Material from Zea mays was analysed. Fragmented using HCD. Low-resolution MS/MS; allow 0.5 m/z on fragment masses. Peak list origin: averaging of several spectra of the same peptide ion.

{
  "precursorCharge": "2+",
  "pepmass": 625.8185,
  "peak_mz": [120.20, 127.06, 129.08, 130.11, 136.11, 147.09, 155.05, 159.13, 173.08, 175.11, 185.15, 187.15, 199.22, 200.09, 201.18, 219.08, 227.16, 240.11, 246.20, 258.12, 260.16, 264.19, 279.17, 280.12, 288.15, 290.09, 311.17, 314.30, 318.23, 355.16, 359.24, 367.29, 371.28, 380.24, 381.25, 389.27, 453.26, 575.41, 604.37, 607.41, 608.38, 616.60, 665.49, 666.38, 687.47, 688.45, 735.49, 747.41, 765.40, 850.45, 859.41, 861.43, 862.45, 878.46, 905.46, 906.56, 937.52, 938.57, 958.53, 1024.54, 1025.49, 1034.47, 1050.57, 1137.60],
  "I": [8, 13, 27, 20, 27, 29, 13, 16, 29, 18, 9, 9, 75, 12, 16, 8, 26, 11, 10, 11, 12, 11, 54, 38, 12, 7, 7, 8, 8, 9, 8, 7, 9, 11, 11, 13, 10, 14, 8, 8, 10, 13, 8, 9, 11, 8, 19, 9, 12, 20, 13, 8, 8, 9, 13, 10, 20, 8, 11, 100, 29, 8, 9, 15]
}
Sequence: ILSSDC(+57.02)SVELK (confidence 99%)
Formula: C52H91N13O20S | Monoisotopic mass: 1249.6224 Da | Bonds covered: 9 of 10
Matched peaks: y1-H2O+ = 129.08; y1+ = 147.09; a2+ = 199.22; b2+ = 227.16; y2+ = 260.16; y5-H2O++ = 279.17; b3+ = 314.30; y6-H2O++ = 359.24; y3-H2O+ = 371.28; y3+ = 389.27; y5+ = 575.41; y6+ = 735.49; y7+ = 850.45; b8+ = 862.45; y8+ = 937.52; y8+ isotope = 938.57; y9+ = 1024.54; y9+ isotope = 1025.49; y10+ = 1137.60